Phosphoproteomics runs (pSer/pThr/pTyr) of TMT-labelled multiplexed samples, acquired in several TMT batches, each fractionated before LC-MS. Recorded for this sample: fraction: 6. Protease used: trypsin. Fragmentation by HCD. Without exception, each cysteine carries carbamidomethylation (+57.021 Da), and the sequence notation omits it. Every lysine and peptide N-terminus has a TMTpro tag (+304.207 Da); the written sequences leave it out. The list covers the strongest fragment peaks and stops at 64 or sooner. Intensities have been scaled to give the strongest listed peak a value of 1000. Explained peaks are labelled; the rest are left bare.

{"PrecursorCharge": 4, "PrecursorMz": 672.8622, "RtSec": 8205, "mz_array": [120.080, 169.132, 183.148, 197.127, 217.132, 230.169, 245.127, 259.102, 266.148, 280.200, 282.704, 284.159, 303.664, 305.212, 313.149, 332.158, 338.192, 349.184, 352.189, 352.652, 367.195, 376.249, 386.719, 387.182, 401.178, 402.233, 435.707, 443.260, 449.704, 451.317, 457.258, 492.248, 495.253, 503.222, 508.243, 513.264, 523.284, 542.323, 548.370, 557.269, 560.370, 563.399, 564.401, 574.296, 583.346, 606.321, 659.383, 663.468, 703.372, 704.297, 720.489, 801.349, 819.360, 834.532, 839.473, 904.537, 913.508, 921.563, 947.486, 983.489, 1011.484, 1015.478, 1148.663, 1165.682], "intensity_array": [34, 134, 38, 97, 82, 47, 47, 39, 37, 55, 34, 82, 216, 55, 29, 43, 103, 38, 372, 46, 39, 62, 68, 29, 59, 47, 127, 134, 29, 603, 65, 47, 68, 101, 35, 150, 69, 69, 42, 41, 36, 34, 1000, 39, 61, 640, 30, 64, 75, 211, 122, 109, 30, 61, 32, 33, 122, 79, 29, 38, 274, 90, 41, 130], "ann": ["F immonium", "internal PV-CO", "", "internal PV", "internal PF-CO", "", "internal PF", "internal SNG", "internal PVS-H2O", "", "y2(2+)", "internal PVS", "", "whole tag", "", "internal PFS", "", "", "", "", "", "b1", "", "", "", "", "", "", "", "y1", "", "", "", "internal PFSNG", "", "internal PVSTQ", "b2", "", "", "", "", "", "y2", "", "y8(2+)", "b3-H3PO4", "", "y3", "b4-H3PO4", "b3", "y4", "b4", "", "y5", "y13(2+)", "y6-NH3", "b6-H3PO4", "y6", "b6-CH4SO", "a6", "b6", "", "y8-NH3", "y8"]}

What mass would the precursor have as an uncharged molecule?
M = (m/z − 1.00728) × 4 = 2687.420 Da.

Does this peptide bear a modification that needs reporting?
Yes. Modification(s): oxidation on M2 and phosphorylation on T3.

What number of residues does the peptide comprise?
19 residues.

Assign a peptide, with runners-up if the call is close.
AM(ox)T(ph)PPLPVSTQPFSNGVLK 99%

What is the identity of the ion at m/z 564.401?
The m/z 564.401 peak is y2, meaning the last 2 residues (LK), charge 1+.

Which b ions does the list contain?
b1, b2, b3, b4 and b6.

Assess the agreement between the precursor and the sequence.
The calculated value is m/z 672.8636, and the resulting error is -2.1 ppm.